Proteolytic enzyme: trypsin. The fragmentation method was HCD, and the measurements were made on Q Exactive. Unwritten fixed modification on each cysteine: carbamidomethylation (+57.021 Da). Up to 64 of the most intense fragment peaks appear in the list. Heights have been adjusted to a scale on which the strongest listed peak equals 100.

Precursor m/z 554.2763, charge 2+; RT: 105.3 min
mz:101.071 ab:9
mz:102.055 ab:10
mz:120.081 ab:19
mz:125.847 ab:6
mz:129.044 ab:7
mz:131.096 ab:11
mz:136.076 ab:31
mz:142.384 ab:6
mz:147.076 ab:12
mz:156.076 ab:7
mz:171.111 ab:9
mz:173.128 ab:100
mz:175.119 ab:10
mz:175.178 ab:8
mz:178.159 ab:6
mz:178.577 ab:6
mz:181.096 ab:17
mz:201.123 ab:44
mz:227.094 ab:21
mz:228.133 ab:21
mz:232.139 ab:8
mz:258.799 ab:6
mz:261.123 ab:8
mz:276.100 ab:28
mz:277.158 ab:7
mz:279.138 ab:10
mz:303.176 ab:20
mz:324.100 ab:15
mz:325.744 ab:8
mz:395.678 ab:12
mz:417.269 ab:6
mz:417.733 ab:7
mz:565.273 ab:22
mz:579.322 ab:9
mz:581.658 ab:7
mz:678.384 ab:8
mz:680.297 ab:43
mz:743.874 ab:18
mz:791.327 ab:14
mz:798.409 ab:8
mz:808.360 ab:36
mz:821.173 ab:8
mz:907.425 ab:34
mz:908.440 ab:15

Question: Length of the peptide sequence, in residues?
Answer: Peptide length = 10 residues.

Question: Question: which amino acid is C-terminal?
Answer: R (arginine).

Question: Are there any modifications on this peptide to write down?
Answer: No modification to report.

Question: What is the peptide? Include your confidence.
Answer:
1) SIVQDFDAGR (confidence 0.99)

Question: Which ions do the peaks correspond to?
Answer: 173.128 (a2), 201.123 (b2), 680.297 (y6), 808.360 (y7), 907.425 (y8), 565.273 (y5), 228.133 (internal VQ), 303.176 (y3), 120.081 (immonium F), 791.327 (y7-NH3), 395.678 (y7-H2O 2+), 175.119 (y1), 101.071 (immonium Q), 232.139 (y2)

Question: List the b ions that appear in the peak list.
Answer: b2.